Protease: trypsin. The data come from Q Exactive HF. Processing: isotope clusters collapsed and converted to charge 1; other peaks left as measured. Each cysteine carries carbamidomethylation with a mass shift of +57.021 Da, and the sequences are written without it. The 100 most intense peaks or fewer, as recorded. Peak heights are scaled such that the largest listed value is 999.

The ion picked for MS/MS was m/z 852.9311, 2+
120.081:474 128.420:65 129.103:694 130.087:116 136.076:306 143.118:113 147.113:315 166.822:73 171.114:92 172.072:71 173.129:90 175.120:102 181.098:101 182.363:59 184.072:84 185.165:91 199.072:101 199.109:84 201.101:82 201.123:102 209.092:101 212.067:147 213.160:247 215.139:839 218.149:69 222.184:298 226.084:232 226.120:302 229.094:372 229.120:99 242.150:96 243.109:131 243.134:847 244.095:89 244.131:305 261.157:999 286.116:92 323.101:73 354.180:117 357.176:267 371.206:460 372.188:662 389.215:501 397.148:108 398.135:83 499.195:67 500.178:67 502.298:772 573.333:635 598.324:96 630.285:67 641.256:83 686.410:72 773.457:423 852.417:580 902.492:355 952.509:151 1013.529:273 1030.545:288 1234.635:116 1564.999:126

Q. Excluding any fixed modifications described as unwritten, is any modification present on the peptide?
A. No, none.

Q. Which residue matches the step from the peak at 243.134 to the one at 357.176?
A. Delta = 114.042; match: asparagine (N) (residue mass 114.043).

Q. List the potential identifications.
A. IENNGFQESLALQNK [0.99]

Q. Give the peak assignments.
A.
mz,ion
147.113,y1 +K
261.157,y2 +N
389.215,y3 +Q
502.298,y4 +L
573.333,y5 +A
686.410,y6 +L
773.457,y7 +S
902.492,y8 +E
1030.545,y9 +Q
1234.635,y11 +GF
243.134,b2 +IE
357.176,b3 +N
129.103,y1-H2O
130.087,y1-NH3
244.131,y2-NH3
371.206,y3-H2O
372.188,y3-NH3
1013.529,y9-NH3
215.139,a2
172.072,internal NG
173.129,internal SL-CO
201.123,internal SL
226.084,internal EN-H2O
229.094,internal NN
242.150,internal LQ
243.109,internal QN
244.095,internal EN
286.116,internal NNG
120.081,Imm-F

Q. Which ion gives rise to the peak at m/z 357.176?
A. The signal at m/z 357.176 is annotated b3: the first 3 residues (IEN), charge 1+.